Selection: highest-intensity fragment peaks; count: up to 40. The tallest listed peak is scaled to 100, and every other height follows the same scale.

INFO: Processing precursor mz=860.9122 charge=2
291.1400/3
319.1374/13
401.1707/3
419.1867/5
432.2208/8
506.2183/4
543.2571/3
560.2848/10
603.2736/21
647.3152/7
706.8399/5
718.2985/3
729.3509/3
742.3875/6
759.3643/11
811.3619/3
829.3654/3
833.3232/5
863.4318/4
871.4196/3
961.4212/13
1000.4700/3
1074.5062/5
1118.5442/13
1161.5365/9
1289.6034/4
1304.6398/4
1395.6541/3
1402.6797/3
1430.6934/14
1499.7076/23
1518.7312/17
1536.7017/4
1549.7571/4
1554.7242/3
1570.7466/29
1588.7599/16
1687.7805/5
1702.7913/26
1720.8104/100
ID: NGFIQSLKDDPSQSAN, 99%
Theoretical neutral mass: 1719.8064 Da | Mass error: +2.0 ppm | Cleavages seen: 14 of 15 | Protein: Immunoglobulin G-binding protein A (spa, P38507) | Taxon: Staphylococcus aureus | Observed mass: 1719.810 Da | Residues the ladder does not order: N1-G2
Ion assignments: 419.1867 y_4, 506.2183 y_5, 603.2736 y_6, 718.2985 y_7, 833.3232 y_8, 961.4212 y_9, 1074.5062 y_10, 1161.5365 y_11, 1289.6034 y_12, 1402.6797 y_13, 1549.7571 y_14, 319.1374 b_3, 432.2208 b_4, 560.2848 b_5, 647.3152 b_6, 1118.5442 b_10, 1430.6934 b_13, 759.3643 b_14++, 1588.7599 b_15, 543.2571 b_5-NH3, 742.3875 b_7-H2O, 706.8399 b_13-H2O++, 1499.7076 b_14-H2O, 1570.7466 b_15-H2O, 291.1400 a_3, 1720.8104 precursor

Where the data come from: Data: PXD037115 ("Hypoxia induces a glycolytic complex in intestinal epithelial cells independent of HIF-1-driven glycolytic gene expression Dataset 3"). The sample originates from Homo sapiens. Sample details: strain: Caco-2; material: cells. Digestion: trypsin. The mass spectrometer was Q Exactive. Where isotope peaks gave a fragment's charge, it was converted to its singly charged m/z.